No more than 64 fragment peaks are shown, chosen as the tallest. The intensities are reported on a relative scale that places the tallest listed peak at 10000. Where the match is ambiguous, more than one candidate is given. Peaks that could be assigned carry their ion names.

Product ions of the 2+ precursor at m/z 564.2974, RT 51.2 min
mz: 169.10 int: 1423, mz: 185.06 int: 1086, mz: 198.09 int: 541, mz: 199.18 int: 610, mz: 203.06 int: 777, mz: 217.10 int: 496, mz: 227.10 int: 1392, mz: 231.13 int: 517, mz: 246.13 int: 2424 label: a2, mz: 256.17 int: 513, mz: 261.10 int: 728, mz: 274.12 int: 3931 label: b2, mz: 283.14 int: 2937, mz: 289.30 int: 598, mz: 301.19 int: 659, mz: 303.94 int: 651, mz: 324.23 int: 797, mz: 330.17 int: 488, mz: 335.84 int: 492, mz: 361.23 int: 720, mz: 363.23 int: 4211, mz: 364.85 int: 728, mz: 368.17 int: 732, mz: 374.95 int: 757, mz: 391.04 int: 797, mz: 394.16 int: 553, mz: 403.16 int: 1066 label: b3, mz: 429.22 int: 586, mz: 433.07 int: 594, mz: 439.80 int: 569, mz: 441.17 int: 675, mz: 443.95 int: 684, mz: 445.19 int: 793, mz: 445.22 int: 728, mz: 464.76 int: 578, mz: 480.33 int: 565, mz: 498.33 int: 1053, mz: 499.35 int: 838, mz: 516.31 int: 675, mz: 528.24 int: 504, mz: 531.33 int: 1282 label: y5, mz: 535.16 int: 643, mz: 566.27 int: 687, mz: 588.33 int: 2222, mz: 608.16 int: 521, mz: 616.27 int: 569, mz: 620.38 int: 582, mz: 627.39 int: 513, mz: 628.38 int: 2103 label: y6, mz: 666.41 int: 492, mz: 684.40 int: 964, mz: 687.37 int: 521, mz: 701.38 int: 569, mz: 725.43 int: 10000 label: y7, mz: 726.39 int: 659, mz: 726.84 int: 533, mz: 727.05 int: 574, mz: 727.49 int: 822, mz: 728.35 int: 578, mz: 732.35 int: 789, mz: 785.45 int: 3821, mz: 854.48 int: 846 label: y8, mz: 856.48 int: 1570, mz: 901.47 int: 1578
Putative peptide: SWEPPAVSVR
P(correct): 0.60
Runners-up: other, 0.40

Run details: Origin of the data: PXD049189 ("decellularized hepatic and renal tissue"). The sample analysed here came from Mus musculus. Digestion was done with trypsin. Instrument = impact II.